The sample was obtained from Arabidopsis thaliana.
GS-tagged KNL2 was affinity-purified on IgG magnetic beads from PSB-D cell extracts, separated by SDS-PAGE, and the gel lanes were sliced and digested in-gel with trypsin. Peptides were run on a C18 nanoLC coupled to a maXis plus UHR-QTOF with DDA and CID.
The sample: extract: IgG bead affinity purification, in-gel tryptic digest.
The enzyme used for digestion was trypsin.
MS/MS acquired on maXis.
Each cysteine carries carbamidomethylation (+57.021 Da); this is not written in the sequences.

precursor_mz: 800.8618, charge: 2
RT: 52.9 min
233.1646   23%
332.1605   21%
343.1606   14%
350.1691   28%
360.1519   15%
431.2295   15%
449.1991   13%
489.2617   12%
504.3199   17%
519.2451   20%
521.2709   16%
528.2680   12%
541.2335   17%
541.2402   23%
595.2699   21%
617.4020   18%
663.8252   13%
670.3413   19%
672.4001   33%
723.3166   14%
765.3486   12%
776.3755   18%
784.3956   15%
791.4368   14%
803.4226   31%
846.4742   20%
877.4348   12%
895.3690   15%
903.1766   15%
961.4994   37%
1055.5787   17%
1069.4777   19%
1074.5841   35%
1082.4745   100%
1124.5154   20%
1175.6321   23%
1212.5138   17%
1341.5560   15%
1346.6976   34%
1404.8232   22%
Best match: FLEEPFDQFADDK
Confidence: probable, 90%
Lower-ranked matches: none found
Modifications: none
Elemental formula: C74H101N15O25
Precursor error: -0.2 ppm
Backbone bonds with an ion: 3 of 12
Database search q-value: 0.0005
Neutral mass: 1599.709 Da
Fragment matches:
| m/z | ion |
|---|---|
| 233.1646 | a2 |
| 519.2451 | b4 |
| 595.2699 | y5 |
| 723.3166 | y6 |
| 1082.4745 | y9 |